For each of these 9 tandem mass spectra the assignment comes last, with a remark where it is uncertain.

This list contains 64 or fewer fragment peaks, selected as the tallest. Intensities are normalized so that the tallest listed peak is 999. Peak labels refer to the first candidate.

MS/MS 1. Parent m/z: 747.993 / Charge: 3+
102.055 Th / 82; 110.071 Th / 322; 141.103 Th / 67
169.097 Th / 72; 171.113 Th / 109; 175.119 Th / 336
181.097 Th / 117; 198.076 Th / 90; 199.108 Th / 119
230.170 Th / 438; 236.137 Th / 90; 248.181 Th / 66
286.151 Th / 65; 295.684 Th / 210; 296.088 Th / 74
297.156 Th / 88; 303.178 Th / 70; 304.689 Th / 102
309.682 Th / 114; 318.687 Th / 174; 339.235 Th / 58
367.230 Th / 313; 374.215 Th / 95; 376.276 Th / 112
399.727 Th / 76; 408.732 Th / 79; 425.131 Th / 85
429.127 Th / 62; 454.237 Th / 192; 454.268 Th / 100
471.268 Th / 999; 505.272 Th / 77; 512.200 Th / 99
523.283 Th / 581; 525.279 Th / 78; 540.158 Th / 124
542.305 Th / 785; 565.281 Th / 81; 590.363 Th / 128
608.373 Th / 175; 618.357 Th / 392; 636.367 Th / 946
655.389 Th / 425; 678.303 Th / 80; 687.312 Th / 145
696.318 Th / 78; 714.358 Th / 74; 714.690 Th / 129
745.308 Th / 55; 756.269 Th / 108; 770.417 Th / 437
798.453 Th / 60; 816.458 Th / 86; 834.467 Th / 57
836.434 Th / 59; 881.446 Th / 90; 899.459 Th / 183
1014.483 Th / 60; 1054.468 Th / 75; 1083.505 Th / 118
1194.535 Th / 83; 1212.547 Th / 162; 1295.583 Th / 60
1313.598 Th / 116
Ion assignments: y1 +R 175.119, y2 +Q 303.178, y3 +A 374.215, y4 +P 471.268, y4²⁺ 236.137, y5 +A 542.305, y6 +I 655.389, y7 +D 770.417, y8 +E 899.459, y9 +D 1014.483, b1 +[TMT6plex]-H 367.230, y2-NH3 286.151, y4-NH3 454.237, y5-NH3 525.279, y8-H2O 881.446, y10-H3PO4 1083.505, y11-H3PO4 1212.547, y12-H3PO4 1313.598, b3-H3PO4 523.283, b4-H3PO4 636.367, b4-H3PO4²⁺ 318.687, b6-H3PO4 834.467, b11-H3PO4²⁺ 745.308, a1 339.235, int. AP-CO 141.103, int. AP 169.097, int. PT-CO 171.113, int. PT-H2O 181.097, int. PT 199.108, int. PAQ 297.156, E immonium 102.055, H immonium 110.071, tag ion 230.170
Candidate: [TMT6plex]-HSS[Phospho]LPTES[Phospho]DEDIAPAQR (0.90); or [TMT6plex]-HS[Phospho]SLPTES[Phospho]DEDIAPAQR (0.10)
The fragments leave the site open.
Calculated mass: 2240.9555 Da | Observed mass: 2240.957 Da

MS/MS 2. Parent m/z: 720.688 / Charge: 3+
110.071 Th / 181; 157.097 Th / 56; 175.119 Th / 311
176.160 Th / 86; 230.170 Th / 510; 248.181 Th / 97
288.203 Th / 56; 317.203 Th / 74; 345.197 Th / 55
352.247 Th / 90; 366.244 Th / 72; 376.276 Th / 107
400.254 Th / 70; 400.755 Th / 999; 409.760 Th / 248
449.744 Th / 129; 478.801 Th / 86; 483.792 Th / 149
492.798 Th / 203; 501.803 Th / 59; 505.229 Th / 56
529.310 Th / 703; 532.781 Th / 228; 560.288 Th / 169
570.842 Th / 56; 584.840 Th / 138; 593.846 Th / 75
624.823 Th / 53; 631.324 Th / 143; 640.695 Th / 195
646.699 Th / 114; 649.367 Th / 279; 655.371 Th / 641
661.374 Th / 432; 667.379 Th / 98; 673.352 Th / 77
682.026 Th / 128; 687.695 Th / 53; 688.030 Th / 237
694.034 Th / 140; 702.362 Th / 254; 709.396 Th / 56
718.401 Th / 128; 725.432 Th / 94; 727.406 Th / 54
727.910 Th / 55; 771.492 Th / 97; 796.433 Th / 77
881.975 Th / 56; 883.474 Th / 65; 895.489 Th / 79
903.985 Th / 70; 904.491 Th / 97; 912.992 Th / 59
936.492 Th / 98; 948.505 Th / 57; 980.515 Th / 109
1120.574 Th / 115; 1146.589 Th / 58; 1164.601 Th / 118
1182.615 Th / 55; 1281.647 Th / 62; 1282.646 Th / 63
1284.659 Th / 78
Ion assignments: y1 +R 175.119, y2 +L 288.203, y5 +PGS 529.310, b1 +[TMT6plex]-S 317.203, b3²⁺ +GK[TMT6plex] 366.244, b4²⁺ +S[Phospho] 449.744, y8-H3PO4 796.433, y10-H3PO4 980.515, y12-H3PO4 1164.601, b4-H3PO4²⁺ 400.755, b6-H3PO4²⁺ 492.798, b6-H2O²⁺ 532.781, b8-H3PO4²⁺ 584.840, b8-H2O²⁺ 624.823, b9-H2O²⁺ 673.352, precursor-H3PO4³⁺ 688.030, tag ion 230.170
Candidate: [TMT6plex]-SGK[TMT6plex]S[Phospho]PSPSPTS[Phospho]PGSLR (0.60); or [TMT6plex]-SGK[TMT6plex]S[Phospho]PSPS[Phospho]PTSPGSLR (0.30); or [TMT6plex]-SGK[TMT6plex]S[Phospho]PSPSPT[Phospho]SPGSLR (0.05)
The fragments leave the site open.
Observed mass: 2159.042 Da

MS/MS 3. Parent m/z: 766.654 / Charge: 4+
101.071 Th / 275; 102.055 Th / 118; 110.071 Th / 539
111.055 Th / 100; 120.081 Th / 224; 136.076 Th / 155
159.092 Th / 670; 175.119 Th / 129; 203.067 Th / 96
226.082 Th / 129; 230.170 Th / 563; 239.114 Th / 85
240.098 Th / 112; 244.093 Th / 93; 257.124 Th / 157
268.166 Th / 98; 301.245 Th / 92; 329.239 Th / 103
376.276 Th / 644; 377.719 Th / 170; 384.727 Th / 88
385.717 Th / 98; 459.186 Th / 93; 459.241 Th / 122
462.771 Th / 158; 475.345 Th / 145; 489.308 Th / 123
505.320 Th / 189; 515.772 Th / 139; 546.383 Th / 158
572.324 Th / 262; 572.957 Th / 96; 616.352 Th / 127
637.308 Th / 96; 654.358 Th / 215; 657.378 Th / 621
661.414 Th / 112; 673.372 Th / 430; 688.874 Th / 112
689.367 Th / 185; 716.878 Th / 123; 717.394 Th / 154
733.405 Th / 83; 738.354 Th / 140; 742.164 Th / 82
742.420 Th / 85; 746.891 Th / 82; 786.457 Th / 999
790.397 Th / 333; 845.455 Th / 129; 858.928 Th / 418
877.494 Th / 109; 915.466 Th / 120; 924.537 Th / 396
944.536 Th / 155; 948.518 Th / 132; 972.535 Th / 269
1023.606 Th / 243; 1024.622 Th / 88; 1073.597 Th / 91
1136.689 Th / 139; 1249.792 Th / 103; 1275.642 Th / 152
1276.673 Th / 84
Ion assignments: y1 +K[TMT6plex] 376.276, y2 +E 505.320, y4²⁺ +K[TMT6plex]D 489.308, y8²⁺ 738.354, b1 +[TMT6plex]-V 329.239, b4 +NVD 657.378, b7 +PLG 924.537, b8 +V 1023.606, b9 +L 1136.689, y8-H3PO4²⁺ 689.367, y10-H3PO4²⁺ 790.397, y11-H3PO4²⁺ 858.928, y12-H3PO4²⁺ 915.466, a1 301.245, precursor-H3PO4⁴⁺ 742.164, int. PLG 268.166, E immonium 102.055, H immonium 110.071, tag ion 230.170, precursor-H3PO4⁴⁺ isotope 742.420
Candidate: [TMT6plex]-VNVDPLGVLIHSDSES[Phospho]DK[TMT6plex]DEK[TMT6plex] (0.65); or [TMT6plex]-VNVDPLGVLIHSDS[Phospho]ESDK[TMT6plex]DEK[TMT6plex] (0.30)
The fragments leave the site open.
Observed mass: 3062.587 Da

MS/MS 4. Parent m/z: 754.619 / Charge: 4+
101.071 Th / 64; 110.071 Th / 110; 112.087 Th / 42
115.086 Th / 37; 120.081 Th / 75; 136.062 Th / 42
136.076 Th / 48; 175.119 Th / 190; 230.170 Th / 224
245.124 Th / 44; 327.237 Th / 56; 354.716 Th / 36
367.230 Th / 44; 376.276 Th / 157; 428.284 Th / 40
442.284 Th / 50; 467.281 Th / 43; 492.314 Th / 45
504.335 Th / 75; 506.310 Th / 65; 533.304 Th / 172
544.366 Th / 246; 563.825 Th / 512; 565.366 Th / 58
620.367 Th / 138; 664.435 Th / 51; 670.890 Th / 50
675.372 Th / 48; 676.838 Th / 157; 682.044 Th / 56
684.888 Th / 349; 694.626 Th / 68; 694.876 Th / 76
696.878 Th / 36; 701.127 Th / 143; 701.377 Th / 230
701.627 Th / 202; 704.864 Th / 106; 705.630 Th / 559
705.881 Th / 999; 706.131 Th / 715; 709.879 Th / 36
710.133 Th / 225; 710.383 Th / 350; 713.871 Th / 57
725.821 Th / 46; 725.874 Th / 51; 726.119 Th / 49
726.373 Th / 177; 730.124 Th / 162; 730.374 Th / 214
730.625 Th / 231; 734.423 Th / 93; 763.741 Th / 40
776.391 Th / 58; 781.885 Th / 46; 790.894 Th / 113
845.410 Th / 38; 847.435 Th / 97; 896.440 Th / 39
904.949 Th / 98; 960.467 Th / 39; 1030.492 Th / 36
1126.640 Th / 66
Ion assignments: y1 +R 175.119, y5 533.304, y7 +QD 776.391, b6²⁺ 442.284, b7²⁺ +Q 506.310, b8 +D 1126.640, b8²⁺ 563.825, b9²⁺ +L 620.367, b10²⁺ +E 684.888, b11²⁺ +V 734.423, y2-NH3 245.124, y8-H3PO4 845.410, y10-H3PO4 1030.492, y13-H3PO4²⁺ 725.821, b3-NH3 565.366, b4-NH3 664.435, precursor-H3PO4⁴⁺ 730.124, Q immonium 101.071, R-NH3 immonium 112.087, tag ion 230.170, precursor-H3PO4⁴⁺ isotope 730.374, precursor-H3PO4⁴⁺ 2nd isotope 730.625
Candidate: [TMT6plex]-RPVVTTQDLEVPS[Phospho]RANS[Phospho]QDSLASR (0.90)
Calculated mass: 3014.4426 Da | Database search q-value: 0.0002 | Observed mass: 3014.447 Da

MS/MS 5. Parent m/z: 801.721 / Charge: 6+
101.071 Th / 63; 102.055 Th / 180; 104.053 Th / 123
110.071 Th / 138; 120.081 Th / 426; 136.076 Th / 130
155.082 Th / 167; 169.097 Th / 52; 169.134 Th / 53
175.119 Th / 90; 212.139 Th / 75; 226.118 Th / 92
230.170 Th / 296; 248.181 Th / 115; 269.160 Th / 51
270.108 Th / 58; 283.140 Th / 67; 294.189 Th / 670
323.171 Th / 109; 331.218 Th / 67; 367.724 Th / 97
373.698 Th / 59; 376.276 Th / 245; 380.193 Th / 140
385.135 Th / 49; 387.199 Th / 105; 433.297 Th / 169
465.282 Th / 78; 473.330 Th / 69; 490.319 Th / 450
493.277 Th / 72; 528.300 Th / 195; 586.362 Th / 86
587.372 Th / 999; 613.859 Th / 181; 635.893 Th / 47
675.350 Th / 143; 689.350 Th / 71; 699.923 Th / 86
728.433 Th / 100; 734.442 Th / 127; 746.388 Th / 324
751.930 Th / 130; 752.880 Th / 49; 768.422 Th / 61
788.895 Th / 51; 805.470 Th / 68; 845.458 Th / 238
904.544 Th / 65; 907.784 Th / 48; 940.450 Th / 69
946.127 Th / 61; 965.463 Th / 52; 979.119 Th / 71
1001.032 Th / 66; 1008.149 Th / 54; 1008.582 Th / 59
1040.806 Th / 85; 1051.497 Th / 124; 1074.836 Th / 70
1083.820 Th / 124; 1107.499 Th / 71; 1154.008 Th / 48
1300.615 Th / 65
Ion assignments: y1 +K[TMT6plex] 376.276, y2 +G 433.297, y3 +G 490.319, y4 +P 587.372, y4²⁺ 294.189, y5 +F 734.442, y5²⁺ 367.724, y7 +GL 904.544, y10²⁺ +PPQ 613.859, b1 +[TMT6plex]-T 331.218, b5 675.350, b6 +A 746.388, b7 +V 845.458, b16²⁺ 1001.032, b22³⁺ 940.450, b25³⁺ +DGE 1040.806, b26³⁺ +E 1083.820, b27³⁺ +A 1107.499, b4-H2O 528.300, int. GP 155.082, int. PQ 226.118, int. PQG 283.140, int. PPQ 323.171, int. LEH 380.193, int. PPQGL 493.277, Q immonium 101.071, E immonium 102.055, M immonium 104.053, H immonium 110.071, F immonium 120.081, tag ion 230.170
Candidate: [TMT6plex]-TGASEAVPSEGK[TMT6plex]GELEHS[Phospho]QQEEDGEEAMAGPPQGLFPGGK[TMT6plex] (0.70); or [TMT6plex]-TGASEAVPS[Phospho]EGK[TMT6plex]GELEHSQQEEDGEEAMAGPPQGLFPGGK[TMT6plex] (0.15)
The fragments leave the site open.
Observed mass: 4804.282 Da

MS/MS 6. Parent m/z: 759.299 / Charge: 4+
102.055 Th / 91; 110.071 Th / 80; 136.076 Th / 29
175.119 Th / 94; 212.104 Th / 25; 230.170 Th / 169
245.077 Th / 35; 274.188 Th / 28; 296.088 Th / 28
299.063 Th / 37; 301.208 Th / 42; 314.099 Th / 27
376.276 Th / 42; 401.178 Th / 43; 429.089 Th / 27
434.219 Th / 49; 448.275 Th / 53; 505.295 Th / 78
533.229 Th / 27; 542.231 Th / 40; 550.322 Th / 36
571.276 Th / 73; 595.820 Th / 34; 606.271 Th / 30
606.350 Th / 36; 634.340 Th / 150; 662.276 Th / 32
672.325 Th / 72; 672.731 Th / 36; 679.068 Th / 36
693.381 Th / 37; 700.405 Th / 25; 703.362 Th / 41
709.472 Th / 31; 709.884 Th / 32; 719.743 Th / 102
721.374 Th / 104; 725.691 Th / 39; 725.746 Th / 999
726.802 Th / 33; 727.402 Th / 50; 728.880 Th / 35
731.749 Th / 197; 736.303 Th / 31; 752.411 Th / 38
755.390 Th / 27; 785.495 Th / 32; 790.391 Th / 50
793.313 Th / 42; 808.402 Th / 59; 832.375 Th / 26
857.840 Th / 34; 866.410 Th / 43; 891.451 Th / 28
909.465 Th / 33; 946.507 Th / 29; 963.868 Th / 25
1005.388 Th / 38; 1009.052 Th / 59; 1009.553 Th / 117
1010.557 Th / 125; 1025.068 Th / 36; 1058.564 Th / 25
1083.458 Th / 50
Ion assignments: y1 +R 175.119, y2 +V 274.188, y3 +C[Carbamidomethyl] 434.219, y4 +H 571.276, y5 +T 672.325, y7 +GH 866.410, y9 +GC[Carbamidomethyl] 1083.458, y9²⁺ 542.231, y13²⁺ 793.313, y14²⁺ +E 857.840, b1 +[TMT6plex]-A 301.208, b2 +F 448.275, b3 +G 505.295, b4 +E 634.340, b5 +S 721.374, b6 +S 808.402, b7 +T 909.465, y9-H2O²⁺ 533.229, y11-H2O²⁺ 662.276, y12-H2O²⁺ 726.802, b5-H2O 703.362, b6-H2O 790.391, b7-H2O 891.451, a5 693.381, E immonium 102.055, H immonium 110.071, tag ion 230.170
Candidate: [TMT6plex]-AFGESSTES[Phospho]DEDEEEGC[Carbamidomethyl]GHTHC[Carbamidomethyl]VR (0.75); or [TMT6plex]-AFGESST[Phospho]ESDEDEEEGC[Carbamidomethyl]GHTHC[Carbamidomethyl]VR (0.15); or [TMT6plex]-AFGESS[Phospho]TESDEDEEEGC[Carbamidomethyl]GHTHC[Carbamidomethyl]VR (0.05)
The fragments leave the site open.
Observed mass: 3033.167 Da

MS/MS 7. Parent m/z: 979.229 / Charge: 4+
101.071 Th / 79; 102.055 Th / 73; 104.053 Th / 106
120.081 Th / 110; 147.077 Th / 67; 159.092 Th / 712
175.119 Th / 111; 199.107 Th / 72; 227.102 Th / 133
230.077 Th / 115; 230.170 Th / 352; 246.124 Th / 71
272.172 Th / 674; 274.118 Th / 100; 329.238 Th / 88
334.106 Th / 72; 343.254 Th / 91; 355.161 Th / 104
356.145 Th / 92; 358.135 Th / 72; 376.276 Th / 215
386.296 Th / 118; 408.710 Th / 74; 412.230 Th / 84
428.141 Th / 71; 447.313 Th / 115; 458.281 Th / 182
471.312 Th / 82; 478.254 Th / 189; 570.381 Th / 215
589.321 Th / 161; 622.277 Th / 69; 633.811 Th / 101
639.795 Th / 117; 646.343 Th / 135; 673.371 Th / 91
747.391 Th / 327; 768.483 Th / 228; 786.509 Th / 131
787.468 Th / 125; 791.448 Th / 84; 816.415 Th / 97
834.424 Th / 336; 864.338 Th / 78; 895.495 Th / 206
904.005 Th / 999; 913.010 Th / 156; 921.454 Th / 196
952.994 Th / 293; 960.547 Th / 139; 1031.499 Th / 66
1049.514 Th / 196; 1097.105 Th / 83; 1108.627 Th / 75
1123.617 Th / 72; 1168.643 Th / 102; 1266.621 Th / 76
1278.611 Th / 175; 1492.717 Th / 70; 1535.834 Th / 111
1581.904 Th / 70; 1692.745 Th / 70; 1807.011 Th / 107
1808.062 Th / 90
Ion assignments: y1 +R 175.119, y2 +P 272.172, y14²⁺ 952.994, b1 +[TMT6plex]-V 329.238, b2 +E 458.281, b3 +M 589.321, b4 +G 646.343, b5 +T 747.391, b6 +S 834.424, b7 +S 921.454, b8 +Q 1049.514, y4-H3PO4 412.230, y12-H3PO4 1581.904, y12-H3PO4²⁺ 791.448, y14-H3PO4 1807.011, y14-H3PO4²⁺ 904.005, y15-H3PO4²⁺ 960.547, y17-H3PO4²⁺ 1097.105, b6-H2O 816.415, b8-H2O 1031.499, b14-H2O 1692.745, int. ND 230.077, int. SW-CO 246.124, int. SW 274.118, int. DMS 334.106, int. PQE 355.161, int. QND 358.135, Q immonium 101.071, E immonium 102.055, M immonium 104.053, W immonium 159.092, tag ion 230.170
Candidate: [TMT6plex]-VEMGTSSQNDVDMSWIPQETLNQINK[TMT6plex]AS[Phospho]PR (0.98)
Calculated mass: 3912.8793 Da | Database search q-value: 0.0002 | Observed mass: 3912.887 Da

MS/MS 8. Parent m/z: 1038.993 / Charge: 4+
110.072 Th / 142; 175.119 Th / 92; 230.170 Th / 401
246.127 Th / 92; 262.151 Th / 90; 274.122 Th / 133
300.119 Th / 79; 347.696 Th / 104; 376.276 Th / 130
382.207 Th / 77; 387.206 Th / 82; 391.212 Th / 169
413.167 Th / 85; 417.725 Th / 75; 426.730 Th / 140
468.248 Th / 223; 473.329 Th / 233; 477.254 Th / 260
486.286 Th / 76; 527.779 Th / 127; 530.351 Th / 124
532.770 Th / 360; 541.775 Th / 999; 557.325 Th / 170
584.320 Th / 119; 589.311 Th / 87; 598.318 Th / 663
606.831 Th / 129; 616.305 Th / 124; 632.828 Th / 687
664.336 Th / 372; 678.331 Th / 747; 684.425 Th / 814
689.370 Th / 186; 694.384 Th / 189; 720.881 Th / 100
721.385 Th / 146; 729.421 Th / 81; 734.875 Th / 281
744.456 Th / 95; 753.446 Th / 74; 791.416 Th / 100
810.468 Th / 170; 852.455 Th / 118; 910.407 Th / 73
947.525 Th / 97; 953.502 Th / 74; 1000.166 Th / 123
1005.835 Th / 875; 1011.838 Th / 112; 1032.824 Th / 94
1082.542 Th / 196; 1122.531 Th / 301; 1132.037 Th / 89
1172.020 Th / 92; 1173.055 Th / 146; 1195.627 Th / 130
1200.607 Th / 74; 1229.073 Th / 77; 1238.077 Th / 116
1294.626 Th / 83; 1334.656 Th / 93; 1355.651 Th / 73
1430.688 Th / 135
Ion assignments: y1 +K[TMT6plex] 376.276, y2 +P 473.329, y3 +G 530.351, y5 +PG 684.425, b2 +[TMT6plex]-QQ 486.286, b3 +A 557.325, b4 +H 694.384, b4²⁺ 347.696, b5²⁺ +S 391.212, b6 +A 852.455, b6²⁺ 426.730, b7 +T 953.502, b7²⁺ 477.254, b8 +E 1082.542, b8²⁺ 541.775, b9 +L 1195.627, b9²⁺ 598.318, b10 +C[Carbamidomethyl] 1355.651, b10²⁺ 678.331, b11²⁺ +L 734.875, b12²⁺ +L 791.416, y6-H3PO4 753.446, y7-H3PO4 810.468, y8-H3PO4 947.525, y11-H3PO4 1334.656, y19-H3PO4²⁺ 1122.531, y20-H3PO4²⁺ 1173.055, y24-H3PO4²⁺ 1430.688, b5-H2O²⁺ 382.207, b6-H2O²⁺ 417.725, b7-H2O²⁺ 468.248, b8-H2O²⁺ 532.770, b9-H2O²⁺ 589.311, int. LC[Carbamidomethyl]-CO 246.127, int. LC[Carbamidomethyl] 274.122, int. PSD 300.119, int. LC[Carbamidomethyl]L 387.206, H immonium 110.072, tag ion 230.170
Candidate: [TMT6plex]-QQAHSATELC[Carbamidomethyl]LLETPSDITC[Carbamidomethyl]HVEEEHGS[Phospho]PGGPK[TMT6plex] (0.99)
Calculated mass: 4151.9335 Da | Observed mass: 4151.943 Da

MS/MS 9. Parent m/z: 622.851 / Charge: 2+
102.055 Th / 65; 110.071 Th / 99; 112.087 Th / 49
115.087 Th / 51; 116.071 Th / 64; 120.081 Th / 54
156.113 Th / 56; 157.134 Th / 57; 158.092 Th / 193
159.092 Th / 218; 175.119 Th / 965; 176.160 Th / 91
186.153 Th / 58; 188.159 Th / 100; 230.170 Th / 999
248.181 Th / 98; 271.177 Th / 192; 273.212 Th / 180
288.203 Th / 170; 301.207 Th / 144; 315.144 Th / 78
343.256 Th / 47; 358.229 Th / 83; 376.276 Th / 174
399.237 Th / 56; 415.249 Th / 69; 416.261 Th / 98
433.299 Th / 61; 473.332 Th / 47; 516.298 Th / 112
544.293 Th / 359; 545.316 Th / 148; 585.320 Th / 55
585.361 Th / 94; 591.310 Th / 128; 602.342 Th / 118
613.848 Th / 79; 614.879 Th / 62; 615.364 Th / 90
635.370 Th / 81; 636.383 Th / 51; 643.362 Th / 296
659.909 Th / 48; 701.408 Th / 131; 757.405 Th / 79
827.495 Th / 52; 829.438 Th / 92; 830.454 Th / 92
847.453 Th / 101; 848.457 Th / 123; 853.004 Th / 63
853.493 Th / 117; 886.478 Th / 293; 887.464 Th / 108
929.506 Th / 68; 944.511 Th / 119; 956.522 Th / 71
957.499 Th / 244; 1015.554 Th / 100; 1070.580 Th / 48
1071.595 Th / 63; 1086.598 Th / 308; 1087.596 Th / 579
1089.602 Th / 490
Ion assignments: y1 +R 175.119, y2 +L 288.203, y4 +GA 416.261, y5 +W 602.342, y6 +V 701.408, y7 +E 830.454, b1 +[TMT6plex]-A 301.207, b2 +N 415.249, b3 +E 544.293, b4 +V 643.362, b5 +W 829.438, b7 +GA 957.499, b8 +L 1070.580, y1-NH3 158.092, y2-NH3 271.177, y4-NH3 399.237, y5-NH3 585.320, a1 273.212, a3 516.298, a4 615.364, a7 929.506, precursor-H2O²⁺ 613.848, int. WGA 315.144, E immonium 102.055, R-NH3 immonium 112.087, W immonium 159.092, tag ion 230.170
Candidate: [TMT6plex]-ANEVWGALR (0.99)
Calculated mass: 1243.6876 Da | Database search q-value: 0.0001 | Observed mass: 1243.687 Da

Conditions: The sample under study is from Rattus norvegicus. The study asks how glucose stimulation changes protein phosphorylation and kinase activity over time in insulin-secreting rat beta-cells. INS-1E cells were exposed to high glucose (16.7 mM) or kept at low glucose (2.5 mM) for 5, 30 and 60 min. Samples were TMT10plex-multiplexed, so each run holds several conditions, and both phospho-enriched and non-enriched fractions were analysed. Digestion of the proteins employed trypsin. MS instrument: LTQ Orbitrap Elite.